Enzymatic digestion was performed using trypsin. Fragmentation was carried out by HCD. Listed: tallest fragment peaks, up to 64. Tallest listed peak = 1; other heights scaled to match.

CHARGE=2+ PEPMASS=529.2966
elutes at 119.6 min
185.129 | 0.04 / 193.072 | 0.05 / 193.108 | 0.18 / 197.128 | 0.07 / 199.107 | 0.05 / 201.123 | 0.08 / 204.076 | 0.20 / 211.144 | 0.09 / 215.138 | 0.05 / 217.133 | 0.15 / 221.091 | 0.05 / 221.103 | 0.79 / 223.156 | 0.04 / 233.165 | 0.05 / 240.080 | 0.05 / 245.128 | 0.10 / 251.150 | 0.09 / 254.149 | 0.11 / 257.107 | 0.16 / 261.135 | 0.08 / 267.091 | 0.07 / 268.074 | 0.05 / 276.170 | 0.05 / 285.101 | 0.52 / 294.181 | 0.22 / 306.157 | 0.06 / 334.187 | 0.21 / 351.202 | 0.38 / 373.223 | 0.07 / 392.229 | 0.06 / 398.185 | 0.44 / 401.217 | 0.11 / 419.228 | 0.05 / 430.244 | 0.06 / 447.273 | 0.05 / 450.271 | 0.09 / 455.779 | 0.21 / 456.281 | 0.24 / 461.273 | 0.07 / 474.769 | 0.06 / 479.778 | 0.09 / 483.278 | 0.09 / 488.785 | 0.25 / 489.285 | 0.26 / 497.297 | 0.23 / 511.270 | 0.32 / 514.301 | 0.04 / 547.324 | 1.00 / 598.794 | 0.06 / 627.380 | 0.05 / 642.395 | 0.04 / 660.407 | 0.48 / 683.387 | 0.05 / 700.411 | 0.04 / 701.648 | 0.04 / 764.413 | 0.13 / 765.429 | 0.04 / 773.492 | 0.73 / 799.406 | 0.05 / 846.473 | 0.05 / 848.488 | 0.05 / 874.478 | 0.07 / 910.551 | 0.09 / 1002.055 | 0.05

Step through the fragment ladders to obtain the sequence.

Precursor m/z 529.2966 at 2+ works out to 1056.579 Da neutral mass.

Take water plus a proton (19.018) as the start and read the y series from the C-terminus:
y2 294.181: +275.163 = possibly F + K (order not shown)
y3 351.202: +57.021 = G
y4 450.271: +99.069 = V
y5 547.324: +97.053 = P
y6 660.407: +113.083 = L/I
y7 773.492: +113.085 = L/I
y8 910.551: +137.059 = H
Gap between the last y ion and the whole peptide (MH+): 147.03 = M(+15.99)

Reading the b ions from the N-terminus, with a proton (1.007) as the start:
b2 285.101: +284.094 = possibly H + M(+15.99) (order not shown)
b3 398.185: +113.084 = L/I
b4 511.270: +113.085 = L/I
b? 764.413: +253.143 = possibly P + R (order not shown)
Step from the final b ion to the whole peptide (MH+ - H2O): 275.16 = possibly F + K (order not shown)

Sequence with mass gaps: M(ox)HLLPVG[275.163]. Leu and Ile weigh the same, so both are written L.

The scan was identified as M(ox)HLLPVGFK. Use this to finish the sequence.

275.163 = FK (calculated 275.163)
Total: 1056.579 Da calculated, 1056.579 Da from the precursor.

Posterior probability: 0.99
Annotation:
  294.181 y2
  351.202 y3
  450.271 y4
  547.324 y5
  660.407 y6
  773.492 y7
  910.551 y8
  455.779 y8^2
  285.101 b2
  398.185 b3
  511.270 b4
  764.413 b7
  276.170 y2-H2O
  221.103 b2-CH4SO
  267.091 b2-H2O
  334.187 b3-CH4SO
  447.273 b4-CH4SO
  700.411 b7-CH4SO
  257.107 a2
  483.278 a4
  497.297 precursor-CH4SO^2
  197.128 PV internal
  211.144 LP internal
  223.156 HL-CO internal
  251.150 HL internal
  254.149 PVG internal
  401.217 PVGF internal
  456.281 y8^2 isotope